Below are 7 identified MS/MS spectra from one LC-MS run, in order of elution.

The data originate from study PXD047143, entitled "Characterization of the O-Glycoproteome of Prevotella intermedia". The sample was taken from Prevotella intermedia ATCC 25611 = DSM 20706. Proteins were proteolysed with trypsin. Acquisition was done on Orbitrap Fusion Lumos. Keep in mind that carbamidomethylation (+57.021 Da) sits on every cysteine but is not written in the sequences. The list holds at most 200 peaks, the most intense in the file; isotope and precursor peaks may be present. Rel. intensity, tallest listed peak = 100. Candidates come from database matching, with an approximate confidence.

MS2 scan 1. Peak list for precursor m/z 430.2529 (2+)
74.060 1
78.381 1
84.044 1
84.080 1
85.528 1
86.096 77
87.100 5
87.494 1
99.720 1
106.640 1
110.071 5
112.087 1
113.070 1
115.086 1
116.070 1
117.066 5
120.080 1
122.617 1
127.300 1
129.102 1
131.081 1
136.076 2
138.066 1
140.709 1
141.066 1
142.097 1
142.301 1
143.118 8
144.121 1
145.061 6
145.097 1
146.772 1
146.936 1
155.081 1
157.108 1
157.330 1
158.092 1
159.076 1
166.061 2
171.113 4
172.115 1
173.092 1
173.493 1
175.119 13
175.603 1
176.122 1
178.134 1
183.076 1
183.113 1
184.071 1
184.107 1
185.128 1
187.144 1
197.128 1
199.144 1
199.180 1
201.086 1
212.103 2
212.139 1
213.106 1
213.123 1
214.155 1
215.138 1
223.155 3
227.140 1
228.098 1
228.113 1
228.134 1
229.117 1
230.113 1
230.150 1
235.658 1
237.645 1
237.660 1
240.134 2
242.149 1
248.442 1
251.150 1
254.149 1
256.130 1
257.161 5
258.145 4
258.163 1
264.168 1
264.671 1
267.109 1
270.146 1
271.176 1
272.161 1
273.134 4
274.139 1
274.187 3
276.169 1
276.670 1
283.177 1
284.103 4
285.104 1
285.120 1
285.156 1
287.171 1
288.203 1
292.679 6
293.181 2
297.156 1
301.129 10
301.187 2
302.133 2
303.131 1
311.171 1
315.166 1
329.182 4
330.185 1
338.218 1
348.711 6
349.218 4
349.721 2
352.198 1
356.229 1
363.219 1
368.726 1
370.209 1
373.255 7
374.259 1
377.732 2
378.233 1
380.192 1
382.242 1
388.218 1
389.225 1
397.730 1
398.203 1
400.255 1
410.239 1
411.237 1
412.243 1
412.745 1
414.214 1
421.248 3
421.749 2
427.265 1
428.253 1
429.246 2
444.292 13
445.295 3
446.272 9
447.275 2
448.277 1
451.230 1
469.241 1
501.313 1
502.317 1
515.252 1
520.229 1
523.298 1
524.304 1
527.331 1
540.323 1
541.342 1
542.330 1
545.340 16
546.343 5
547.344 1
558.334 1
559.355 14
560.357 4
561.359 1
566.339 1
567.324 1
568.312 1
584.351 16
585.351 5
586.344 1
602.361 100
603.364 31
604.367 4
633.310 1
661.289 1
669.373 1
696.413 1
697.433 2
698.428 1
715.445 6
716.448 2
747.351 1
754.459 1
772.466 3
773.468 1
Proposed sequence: SGIGTAVVR - confident, 99%
Measured neutral mass: 858.491 Da
Peak annotations:
ion	m/z
imm. T	74.060
imm. L/I	86.096
imm. L/I M+1	87.100
imm. R-NH3	112.087
a2	117.066
int(GT-CO)	131.081
int(GT-H2O)	141.066
int(GI-CO)	143.118
int(GI-CO) M+1	144.121
b2	145.061
int(TA-CO)	145.097
int(TA-H2O)	155.081
y1-H2O	157.108
y1-NH3	158.092
int(GT)	159.076
int(GI)	171.113
int(GI) M+1	172.115
int(TA)	173.092
y1	175.119
y1 M+1	176.122
int(VV)	199.144
int(GTA-H2O)	212.103
int(GTA-H2O) M+1	213.106
int(GIG)	228.134
int(GTA)	230.113
a3	230.150
b3-H2O	240.134
int(IGT-H2O)	254.149
y2-NH3	257.161
b3	258.145
y2-NH3 M+1	258.163
y5-H2O++	264.168
y5-H2O++ M+1	264.671
int(IGT)	272.161
y2	274.187
a4	287.171
y6-H2O++	292.679
y6-H2O++ M+1	293.181
b4-H2O	297.156
b4	315.166
int(GIGT)	329.182
int(GIGT) M+1	330.185
y7-H2O++	349.218
y7-H2O++ M+1	349.721
y3-NH3	356.229
y3	373.255
y3 M+1	374.259
y8-H2O++	377.732
y8-H2O++ M+1	378.233
b5-H2O	398.203
parent-H2O++	421.248
parent-H2O++ M+1	421.749
y4-NH3	427.265
y4	444.292
y4 M+1	445.295
b6-H2O	469.241
y5-H2O	527.331
y5	545.340
y5 M+1	546.343
y5 M+2	547.344
b7-H2O	568.312
y6-H2O	584.351
y6-H2O M+1	585.351
y6	602.361
y6 M+1	603.364
y6 M+2	604.367
y7-H2O	697.433
y7	715.445
y7 M+1	716.448
y8-H2O	754.459
y8	772.466
y8 M+1	773.468

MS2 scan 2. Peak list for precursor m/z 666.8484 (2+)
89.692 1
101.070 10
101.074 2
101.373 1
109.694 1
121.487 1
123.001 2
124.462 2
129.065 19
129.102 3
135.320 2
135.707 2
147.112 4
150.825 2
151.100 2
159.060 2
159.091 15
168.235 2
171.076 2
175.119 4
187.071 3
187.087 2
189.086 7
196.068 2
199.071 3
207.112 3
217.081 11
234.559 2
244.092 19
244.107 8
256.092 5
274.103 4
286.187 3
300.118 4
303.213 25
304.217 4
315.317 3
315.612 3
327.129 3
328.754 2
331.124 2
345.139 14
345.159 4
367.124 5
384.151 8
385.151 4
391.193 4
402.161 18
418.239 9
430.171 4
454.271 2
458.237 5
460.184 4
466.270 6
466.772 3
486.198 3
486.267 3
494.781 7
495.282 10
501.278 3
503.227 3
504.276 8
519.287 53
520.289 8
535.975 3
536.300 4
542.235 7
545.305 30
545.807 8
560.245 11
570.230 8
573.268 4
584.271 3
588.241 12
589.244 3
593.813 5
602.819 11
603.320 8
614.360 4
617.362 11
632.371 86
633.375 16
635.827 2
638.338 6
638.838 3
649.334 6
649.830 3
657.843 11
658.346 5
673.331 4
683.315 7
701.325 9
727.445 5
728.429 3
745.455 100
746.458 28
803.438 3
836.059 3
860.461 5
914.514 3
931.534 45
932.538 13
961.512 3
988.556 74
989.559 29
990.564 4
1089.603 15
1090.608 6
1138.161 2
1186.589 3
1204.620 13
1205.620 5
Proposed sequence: GADTGWLLTDRK - confident, 99%
Measured neutral mass: 1331.682 Da
Peak annotations:
ion	m/z
a2	101.070
b2	129.065
y1-H2O	129.102
y1	147.112
imm. W	159.091
int(AD)	187.071
int(DT-CO)	189.086
int(DT-H2O)	199.071
int(DT)	217.081
b3	244.092
int(GW)	244.107
int(DTG-H2O)	256.092
int(DTG)	274.103
y2-NH3	286.187
y2	303.213
y2 M+1	304.217
b4-H2O	327.129
b4	345.139
b5-H2O	384.151
b5-H2O M+1	385.151
b5	402.161
y3	418.239
int(TGWL)	458.237
int(DTGW)	460.184
y7++	466.270
y7++ M+1	466.772
y8-NH3++	486.267
y8++	494.781
y4-H2O	501.278
y4	519.287
y4 M+1	520.289
y9-H2O++	536.300
y9++	545.305
y9++ M+1	545.807
a6	560.245
b6-H2O	570.230
b6	588.241
b6 M+1	589.244
y10-H2O++	593.813
y10++	602.819
y10++ M+1	603.320
y5-H2O	614.360
y5	632.371
y5 M+1	633.375
y11++	638.338
y11++ M+1	638.838
parent-H2O++	657.843
parent-H2O++ M+1	658.346
a7	673.331
b7-H2O	683.315
b7	701.325
y6-H2O	727.445
y6-NH3	728.429
y6	745.455
y6 M+1	746.458
y7-NH3	914.514
y7	931.534
y7 M+1	932.538
y8	988.556
y8 M+1	989.559
y8 M+2	990.564
y9	1089.603
y9 M+1	1090.608
b11	1186.589
y10	1204.620
y10 M+1	1205.620

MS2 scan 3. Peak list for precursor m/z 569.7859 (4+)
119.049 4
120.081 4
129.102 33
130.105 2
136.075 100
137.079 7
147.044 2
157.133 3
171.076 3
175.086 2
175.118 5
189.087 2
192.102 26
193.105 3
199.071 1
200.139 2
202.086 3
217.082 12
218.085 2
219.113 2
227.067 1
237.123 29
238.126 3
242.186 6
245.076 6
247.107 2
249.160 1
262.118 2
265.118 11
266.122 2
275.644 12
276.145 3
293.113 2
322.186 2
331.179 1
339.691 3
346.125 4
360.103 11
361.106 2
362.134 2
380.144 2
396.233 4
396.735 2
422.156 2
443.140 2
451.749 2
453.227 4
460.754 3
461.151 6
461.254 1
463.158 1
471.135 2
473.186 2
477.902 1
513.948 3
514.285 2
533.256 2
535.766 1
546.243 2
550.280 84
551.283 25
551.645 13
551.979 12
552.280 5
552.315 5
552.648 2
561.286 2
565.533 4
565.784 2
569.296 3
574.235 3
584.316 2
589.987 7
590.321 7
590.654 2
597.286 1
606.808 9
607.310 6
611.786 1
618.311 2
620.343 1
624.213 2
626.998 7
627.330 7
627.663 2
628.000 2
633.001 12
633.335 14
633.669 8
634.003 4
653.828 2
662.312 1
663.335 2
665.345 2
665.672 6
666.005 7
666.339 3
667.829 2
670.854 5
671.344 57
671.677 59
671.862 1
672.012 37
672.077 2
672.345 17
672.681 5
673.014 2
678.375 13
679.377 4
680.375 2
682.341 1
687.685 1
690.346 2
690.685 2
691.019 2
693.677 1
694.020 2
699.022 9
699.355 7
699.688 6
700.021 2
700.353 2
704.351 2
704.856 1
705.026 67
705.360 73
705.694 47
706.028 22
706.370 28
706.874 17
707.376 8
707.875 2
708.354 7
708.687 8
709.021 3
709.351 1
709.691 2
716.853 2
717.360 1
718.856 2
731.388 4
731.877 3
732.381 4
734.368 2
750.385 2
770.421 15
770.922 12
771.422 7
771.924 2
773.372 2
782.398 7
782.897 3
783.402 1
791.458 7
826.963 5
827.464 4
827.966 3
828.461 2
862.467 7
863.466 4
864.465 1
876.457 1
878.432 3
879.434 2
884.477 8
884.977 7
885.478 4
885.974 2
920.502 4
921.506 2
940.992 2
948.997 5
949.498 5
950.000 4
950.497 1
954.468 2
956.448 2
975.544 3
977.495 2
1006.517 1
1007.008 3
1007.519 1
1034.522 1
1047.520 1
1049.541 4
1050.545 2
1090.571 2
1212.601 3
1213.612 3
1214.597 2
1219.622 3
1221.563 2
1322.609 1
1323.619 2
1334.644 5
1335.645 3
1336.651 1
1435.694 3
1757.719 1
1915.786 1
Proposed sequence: YTDEDLKAKYEELKPMFR - confident, 99%
Measured neutral mass: 2275.114 Da
Peak annotations:
ion	m/z
imm. F	120.081
imm. Y	136.075
imm. Y M+1	137.079
y1	175.118
int(TD-CO)	189.087
int(TD-H2O)	199.071
int(KA)	200.139
int(TD)	217.082
int(TD) M+1	218.085
int(DE-H2O)	227.067
a2	237.123
a2 M+1	238.126
int(LK)	242.186
int(DE)	245.076
b2-H2O	247.107
b2	265.118
b2 M+1	266.122
y4++	275.644
y4++ M+1	276.145
int(YE)	293.113
y2	322.186
y5-NH3++	331.179
y5++	339.691
int(TDE)	346.125
int(DED)	360.103
int(DED) M+1	361.106
b3-H2O	362.134
b3	380.144
y6++	396.233
y6++ M+1	396.735
int(YEE)	422.156
y7-H2O++	451.749
y3	453.227
y7++	460.754
int(TDED)	461.151
y7++ M+1	461.254
int(DEDL)	473.186
y12+++	513.948
y12+++ M+1	514.285
y4-NH3	533.256
y4	550.280
y4 M+1	551.283
y13+++	551.645
y13+++ M+1	551.979
y13+++ M+2	552.315
y13+++ M+3	552.648
parent-NH3++++	565.533
parent-NH3++++ M+1	565.784
y14+++	589.987
y14+++ M+1	590.321
y14+++ M+2	590.654
y9++	606.808
y9++ M+1	607.310
b5	624.213
y15+++	633.001
y15+++ M+1	633.335
y15+++ M+2	633.669
y15+++ M+3	634.003
y10++	670.854
y16+++	671.344
y16+++ M+1	671.677
y16+++ M+2	672.012
y16+++ M+3	672.345
y5	678.375
y5 M+1	679.377
y5 M+2	680.375
y17+++	705.026
y17+++ M+1	705.360
y17+++ M+2	705.694
y17+++ M+3	706.028
y12++	770.421
y12++ M+1	770.922
y12++ M+2	771.422
y12++ M+3	771.924
y6	791.458
y13++	826.963
y13++ M+1	827.464
y13++ M+2	827.966
y13++ M+3	828.461
y14++	884.477
y14++ M+1	884.977
y14++ M+2	885.478
y14++ M+3	885.974
y7	920.502
y7 M+1	921.506
y15++	948.997
y15++ M+1	949.498
y15++ M+2	950.000
y15++ M+3	950.497
y16++	1006.517
y8	1049.541
y8 M+1	1050.545
y9	1212.601
y9 M+1	1213.612

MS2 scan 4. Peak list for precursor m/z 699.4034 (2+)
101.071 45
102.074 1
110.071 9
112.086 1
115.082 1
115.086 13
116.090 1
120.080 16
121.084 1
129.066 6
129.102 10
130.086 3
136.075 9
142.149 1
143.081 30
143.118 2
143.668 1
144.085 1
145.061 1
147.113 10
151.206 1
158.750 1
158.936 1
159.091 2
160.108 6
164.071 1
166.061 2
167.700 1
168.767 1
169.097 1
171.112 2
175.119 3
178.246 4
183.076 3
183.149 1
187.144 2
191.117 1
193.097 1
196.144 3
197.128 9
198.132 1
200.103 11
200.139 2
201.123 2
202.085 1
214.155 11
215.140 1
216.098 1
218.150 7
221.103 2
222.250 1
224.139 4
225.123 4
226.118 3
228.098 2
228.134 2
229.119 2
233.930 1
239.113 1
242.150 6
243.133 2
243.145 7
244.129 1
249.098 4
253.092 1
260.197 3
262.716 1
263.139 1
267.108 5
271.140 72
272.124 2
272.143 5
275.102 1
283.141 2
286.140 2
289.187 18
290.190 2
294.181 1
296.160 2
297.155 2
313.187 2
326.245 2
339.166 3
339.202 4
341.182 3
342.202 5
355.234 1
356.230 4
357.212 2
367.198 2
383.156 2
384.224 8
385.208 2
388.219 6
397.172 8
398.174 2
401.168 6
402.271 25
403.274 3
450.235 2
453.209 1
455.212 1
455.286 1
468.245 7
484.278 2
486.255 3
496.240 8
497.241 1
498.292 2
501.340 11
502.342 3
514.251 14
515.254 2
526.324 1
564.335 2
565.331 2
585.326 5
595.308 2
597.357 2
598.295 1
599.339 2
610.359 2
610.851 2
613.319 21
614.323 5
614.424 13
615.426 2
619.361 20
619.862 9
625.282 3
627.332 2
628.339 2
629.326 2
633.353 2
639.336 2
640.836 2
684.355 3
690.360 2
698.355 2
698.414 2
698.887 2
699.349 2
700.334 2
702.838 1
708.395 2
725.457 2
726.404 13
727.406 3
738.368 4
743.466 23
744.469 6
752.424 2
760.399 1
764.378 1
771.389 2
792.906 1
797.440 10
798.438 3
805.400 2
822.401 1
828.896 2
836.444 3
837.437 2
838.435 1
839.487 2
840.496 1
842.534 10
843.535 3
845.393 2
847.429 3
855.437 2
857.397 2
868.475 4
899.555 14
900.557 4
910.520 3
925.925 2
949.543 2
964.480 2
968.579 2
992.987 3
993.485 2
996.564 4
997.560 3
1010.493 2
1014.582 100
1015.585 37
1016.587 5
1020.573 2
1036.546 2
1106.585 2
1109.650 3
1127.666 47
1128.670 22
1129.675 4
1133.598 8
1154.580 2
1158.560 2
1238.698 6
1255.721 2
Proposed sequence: AAQLDGVELVIAAK - confident, 99%
Measured neutral mass: 1396.792 Da
Peak annotations:
ion	m/z
imm. Q	101.071
imm. Q M+1	102.074
a2	115.086
a2 M+1	116.090
y1-H2O	129.102
y1-NH3	130.086
b2	143.081
b2 M+1	144.085
y1	147.113
int(AQ)	200.103
y2-H2O	200.139
y2-NH3	201.123
int(QL-CO)	214.155
int(EL-CO)	215.140
y2	218.150
int(EL-H2O)	225.123
int(LD)	229.119
int(QL)	242.150
int(EL)	243.133
a3	243.145
b3	271.140
int(DGV)	272.124
b3 M+1	272.143
int(LDG)	286.140
y3	289.187
y3 M+1	290.190
int(AQL)	313.187
int(LVI)	326.245
int(VEL)	342.202
int(VIAA)	355.234
a4	356.230
b4-NH3	367.198
b4	384.224
int(LDGV)	385.208
int(DGVE)	401.168
y4	402.271
y4 M+1	403.274
int(ELVI)	455.286
y5	501.340
y5 M+1	502.342
y11++	564.335
y6	614.424
y6 M+1	615.426
y12-H2O++	619.361
y12-H2O++ M+1	619.862
y7-H2O	725.457
y7	743.466
y7 M+1	744.469
y8	842.534
y8 M+1	843.535
y9	899.555
y9 M+1	900.557
y10-H2O	996.564
y10-H2O M+1	997.560
y10	1014.582
y10 M+1	1015.585
y10 M+2	1016.587
y11-H2O	1109.650
y11	1127.666
y11 M+1	1128.670
y11 M+2	1129.675
y12-NH3	1238.698
y12	1255.721

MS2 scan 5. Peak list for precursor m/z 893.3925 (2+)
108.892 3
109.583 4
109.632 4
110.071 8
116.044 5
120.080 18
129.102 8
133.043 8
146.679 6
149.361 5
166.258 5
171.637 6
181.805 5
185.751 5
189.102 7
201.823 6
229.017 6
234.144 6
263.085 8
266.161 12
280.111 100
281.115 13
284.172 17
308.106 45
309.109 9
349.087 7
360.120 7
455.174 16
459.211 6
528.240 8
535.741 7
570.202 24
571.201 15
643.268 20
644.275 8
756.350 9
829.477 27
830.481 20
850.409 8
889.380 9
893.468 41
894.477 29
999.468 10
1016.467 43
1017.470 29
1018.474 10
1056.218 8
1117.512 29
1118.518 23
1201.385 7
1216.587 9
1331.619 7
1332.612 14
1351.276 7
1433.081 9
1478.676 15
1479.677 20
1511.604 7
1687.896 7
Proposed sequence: CFFDVTPYIDDEHK - confident, 99%
Measured neutral mass: 1784.770 Da
Peak annotations:
ion	m/z
imm. H	110.071
imm. F	120.080
y1-H2O	129.102
a1	133.043
y2-H2O	266.161
a2	280.111
a2 M+1	281.115
y2	284.172
b2	308.106
b2 M+1	309.109
b3	455.174
y4	528.240
b4	570.202
b4 M+1	571.201
y5	643.268
y5 M+1	644.275
y6	756.350
y8	1016.467
y8 M+1	1017.470
y8 M+2	1018.474
y9	1117.512
y9 M+1	1118.518
y10	1216.587
y11	1331.619
y12	1478.676
y12 M+1	1479.677

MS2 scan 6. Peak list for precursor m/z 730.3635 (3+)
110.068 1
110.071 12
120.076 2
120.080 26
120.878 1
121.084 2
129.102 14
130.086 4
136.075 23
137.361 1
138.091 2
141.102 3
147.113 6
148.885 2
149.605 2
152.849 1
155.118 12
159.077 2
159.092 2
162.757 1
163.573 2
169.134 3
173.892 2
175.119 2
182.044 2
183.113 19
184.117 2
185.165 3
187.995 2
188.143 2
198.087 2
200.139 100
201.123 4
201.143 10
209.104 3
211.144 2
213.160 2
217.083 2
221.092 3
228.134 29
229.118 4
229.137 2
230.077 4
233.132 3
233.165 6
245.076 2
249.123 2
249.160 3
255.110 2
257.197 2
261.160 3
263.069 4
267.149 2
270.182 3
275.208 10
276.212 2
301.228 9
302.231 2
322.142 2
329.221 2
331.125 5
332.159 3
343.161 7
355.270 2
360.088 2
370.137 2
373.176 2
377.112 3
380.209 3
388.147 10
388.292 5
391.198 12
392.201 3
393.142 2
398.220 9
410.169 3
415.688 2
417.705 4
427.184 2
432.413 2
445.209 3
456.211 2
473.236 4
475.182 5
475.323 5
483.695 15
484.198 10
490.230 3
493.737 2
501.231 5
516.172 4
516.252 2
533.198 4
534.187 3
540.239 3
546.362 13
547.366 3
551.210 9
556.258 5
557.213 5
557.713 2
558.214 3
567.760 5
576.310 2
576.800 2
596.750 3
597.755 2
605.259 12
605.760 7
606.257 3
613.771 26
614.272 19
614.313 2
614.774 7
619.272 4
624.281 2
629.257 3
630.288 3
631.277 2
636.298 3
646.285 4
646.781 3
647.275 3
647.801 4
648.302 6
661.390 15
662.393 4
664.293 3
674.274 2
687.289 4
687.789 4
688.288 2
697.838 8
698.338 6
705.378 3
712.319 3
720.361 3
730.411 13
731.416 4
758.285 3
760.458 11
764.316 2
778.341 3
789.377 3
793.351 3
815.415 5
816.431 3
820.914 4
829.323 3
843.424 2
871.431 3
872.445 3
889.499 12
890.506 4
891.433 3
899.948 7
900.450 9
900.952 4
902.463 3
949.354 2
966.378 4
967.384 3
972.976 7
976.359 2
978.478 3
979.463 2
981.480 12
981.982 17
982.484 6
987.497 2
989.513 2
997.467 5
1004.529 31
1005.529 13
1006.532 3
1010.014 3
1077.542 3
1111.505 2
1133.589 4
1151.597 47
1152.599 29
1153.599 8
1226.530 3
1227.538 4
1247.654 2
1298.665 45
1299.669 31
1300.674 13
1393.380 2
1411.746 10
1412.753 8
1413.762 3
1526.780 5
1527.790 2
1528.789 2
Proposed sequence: NLYGTNDLFFDEVDASIKK - confident, 99%
Measured neutral mass: 2188.069 Da
Peak annotations:
ion	m/z
imm. F	120.080
imm. F M+1	121.084
y1-H2O	129.102
y1-NH3	130.086
imm. Y	136.075
y1	147.113
int(GT)	159.077
int(SI-H2O)	183.113
int(SI-H2O) M+1	184.117
a2	200.139
int(SI)	201.123
a2 M+1	201.143
int(DE-CO)	217.083
int(YG)	221.092
b2	228.134
int(DL)	229.118
b2 M+1	229.137
int(ND)	230.077
int(LF-CO)	233.165
int(DE)	245.076
y2-H2O	257.197
int(LF)	261.160
y2	275.208
y2 M+1	276.212
int(YGT)	322.142
int(SIK)	329.221
int(TND)	331.125
int(NDL)	343.161
int(VDAS)	373.176
int(GTND)	388.147
y3	388.292
b3	391.198
b3 M+1	392.201
int(FFD)	410.169
y4	475.323
int(NDLF)	490.230
y5	546.362
y5 M+1	547.366
b6-NH3	646.285
y6	661.390
y6 M+1	662.393
y7	760.458
b7	778.341
y14++	820.914
y15++	871.431
y8	889.499
y8 M+1	890.506
y16++	899.948
y16++ M+1	900.450
y16++ M+2	900.952
y17-NH3++	972.976
y17++	981.480
y17++ M+1	981.982
y17++ M+2	982.484
y9-NH3	987.497
y9	1004.529
y9 M+1	1005.529
y9 M+2	1006.532
y10-H2O	1133.589
y10	1151.597
y10 M+1	1152.599
y10 M+2	1153.599
y11	1298.665
y11 M+1	1299.669
y11 M+2	1300.674
y12	1411.746
y12 M+1	1412.753
y12 M+2	1413.762
y13	1526.780
y13 M+1	1527.790
y13 M+2	1528.789

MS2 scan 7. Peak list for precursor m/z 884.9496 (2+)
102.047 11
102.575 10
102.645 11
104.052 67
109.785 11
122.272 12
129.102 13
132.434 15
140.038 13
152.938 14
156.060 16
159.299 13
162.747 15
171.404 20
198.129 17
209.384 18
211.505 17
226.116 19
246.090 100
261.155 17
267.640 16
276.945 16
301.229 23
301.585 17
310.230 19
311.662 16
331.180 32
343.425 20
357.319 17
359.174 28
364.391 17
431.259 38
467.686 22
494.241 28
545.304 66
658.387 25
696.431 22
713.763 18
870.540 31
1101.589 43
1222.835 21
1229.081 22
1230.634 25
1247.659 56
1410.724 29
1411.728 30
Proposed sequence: GGMLYFDDVLINGLNK - confident, 99%
Measured neutral mass: 1767.885 Da
Peak annotations:
ion	m/z
imm. M	104.052
y1-H2O	129.102
b3	246.090
y2	261.155
a4	331.180
b4	359.174
y4	431.259
y5	545.304
y6	658.387
y8	870.540
y11-NH3	1230.634
y11	1247.659
y12	1410.724
y12 M+1	1411.728